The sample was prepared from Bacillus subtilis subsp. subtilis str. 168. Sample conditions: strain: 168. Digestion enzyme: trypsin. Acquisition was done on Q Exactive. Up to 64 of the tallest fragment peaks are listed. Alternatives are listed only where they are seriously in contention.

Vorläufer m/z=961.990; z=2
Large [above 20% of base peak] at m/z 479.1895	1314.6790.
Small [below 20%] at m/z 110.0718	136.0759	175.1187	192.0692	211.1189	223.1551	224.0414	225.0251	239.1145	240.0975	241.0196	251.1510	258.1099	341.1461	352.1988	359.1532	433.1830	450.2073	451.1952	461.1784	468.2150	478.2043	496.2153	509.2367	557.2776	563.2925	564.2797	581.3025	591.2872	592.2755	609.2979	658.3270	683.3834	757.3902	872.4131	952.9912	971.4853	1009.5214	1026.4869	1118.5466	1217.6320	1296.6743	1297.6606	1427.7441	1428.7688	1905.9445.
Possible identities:
- QETHLPVFVDVTHSTGR (firm, 99%)
Modifications: none | Formula: C84H131N25O27 | Calculated monoisotopic mass: 1921.9646 Da | Share of listed intensity explained: 83% | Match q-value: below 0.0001 | Source protein: Protein AroA(G) (aroA, P39912) | Residues: 284-300 | Order not fixed by the main ion series: Q1-E2, H13-G16
Explained peaks:
  110.0718 Imm-H
  175.1187 y1
  211.1189 TH-CO internal
  223.1551 HL-CO internal
  239.1145 TH internal
  240.0975 b2-H2O
  251.1510 HL internal
  258.1099 b2
  341.1461 b3-H2O
  352.1988 THL internal
  359.1532 b3
  478.2043 b4-H2O
  479.1895 b4-NH3
  496.2153 b4
  557.2776 y5
  581.3025 a5
  591.2872 b5-H2O
  592.2755 b5-NH3
  609.2979 b5
  658.3270 y6
  757.3902 y7
  872.4131 y8
  952.9912 parent-H2O++
  971.4853 y9
  1118.5466 y10
  1217.6320 y11
  1296.6743 y12-H2O
  1297.6606 y12-NH3
  1314.6790 y12
  1427.7441 y13